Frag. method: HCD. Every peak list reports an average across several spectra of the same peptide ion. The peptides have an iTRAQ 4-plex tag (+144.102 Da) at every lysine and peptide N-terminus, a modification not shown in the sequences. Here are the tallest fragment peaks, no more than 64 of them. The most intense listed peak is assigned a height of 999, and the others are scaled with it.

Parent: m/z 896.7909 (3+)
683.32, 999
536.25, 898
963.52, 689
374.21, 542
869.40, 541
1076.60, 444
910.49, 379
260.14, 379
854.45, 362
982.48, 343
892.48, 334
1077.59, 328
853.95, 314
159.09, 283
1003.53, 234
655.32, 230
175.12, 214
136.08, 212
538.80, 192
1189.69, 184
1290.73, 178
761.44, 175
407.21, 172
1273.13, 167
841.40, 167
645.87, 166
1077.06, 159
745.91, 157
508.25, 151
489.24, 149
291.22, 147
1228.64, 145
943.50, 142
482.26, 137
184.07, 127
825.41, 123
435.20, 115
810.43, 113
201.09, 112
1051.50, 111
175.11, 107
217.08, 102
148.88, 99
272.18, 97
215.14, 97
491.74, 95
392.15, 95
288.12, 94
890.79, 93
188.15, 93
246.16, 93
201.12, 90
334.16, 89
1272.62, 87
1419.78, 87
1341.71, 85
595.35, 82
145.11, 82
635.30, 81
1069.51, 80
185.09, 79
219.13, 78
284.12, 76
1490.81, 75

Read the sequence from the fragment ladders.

Since the precursor at m/z 896.7909 has charge 3+, its neutral mass is 2687.351 Da.

y-ion series, C-terminus onward, starting at 19.018 (water plus a proton):
y1 175.12: +156.10 = R
y2 246.16: +71.04 = A
y3 374.21: +128.05 = Q
y4 489.24: +115.03 = D
y5 761.44: +272.20 = K(+144.10)
y6 892.48: +131.04 = M
y7 963.52: +71.04 = A
y8 1076.60: +113.08 = L/I
y9 1189.69: +113.09 = L/I
y10 1290.73: +101.04 = T
y11 1419.78: +129.05 = E
y12 1490.81: +71.03 = A
Delta (MH+ - last y): 1197.55 = a gap, not read here

b-ion series, N-terminus onward, starting at 1.007 (a proton):
b1 260.14: +259.13 = D with the terminal +144.10
b2 407.21: +147.07 = F
b3 536.25: +129.04 = E
b4 683.32: +147.07 = F
b5 869.40: +186.08 = W
b6 982.48: +113.08 = L/I
b7 1069.51: +87.03 = S

b 1069.51 plus y 1490.81 differs from the neutral mass plus two protons by 129.05 = E

The assignment is DFEFWLSEAETLLAMKDQAR, and calculation gives its mass as 2687.351 Da. Caveat: nothing in these steps tells L from I.

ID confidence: 99%
Ions assigned: 175.12 [y1 +R]; 246.16 [y2 +A]; 374.21 [y3 +Q]; 489.24 [y4 +D]; 761.44 [y5 +K]; 892.48 [y6 +M]; 963.52 [y7 +A]; 482.26 [y7^2+]; 1076.60 [y8 +L]; 538.80 [y8^2+]; 1189.69 [y9 +L]; 595.35 [y9^2+]; 1290.73 [y10 +T]; 645.87 [y10^2+]; 1419.78 [y11 +E]; 1490.81 [y12 +A]; 745.91 [y12^2+]; 810.43 [y13^2+ +E]; 853.95 [y14^2+ +S]; 910.49 [y15^2+ +L]; 1003.53 [y16^2+ +W]; 1077.06 [y17^2+ +F]; 260.14 [b1 +D]; 407.21 [b2 +F]; 536.25 [b3 +E]; 683.32 [b4 +F]; 869.40 [b5 +W]; 982.48 [b6 +L]; 1069.51 [b7 +S]; 1051.50 [b7-H2O]; 508.25 [a3]; 655.32 [a4]; 841.40 [a5]; 890.79 [prec-H2O^3+]; 201.09 [internal EA]; 201.12 [internal LS]; 215.14 [internal TL]; 217.08 [internal SE]; 288.12 [internal SEA]; 334.16 [internal FW]; 159.09 [imm. W]; 145.11 [cleaved tag]; 854.45 [y14^2+ isotope]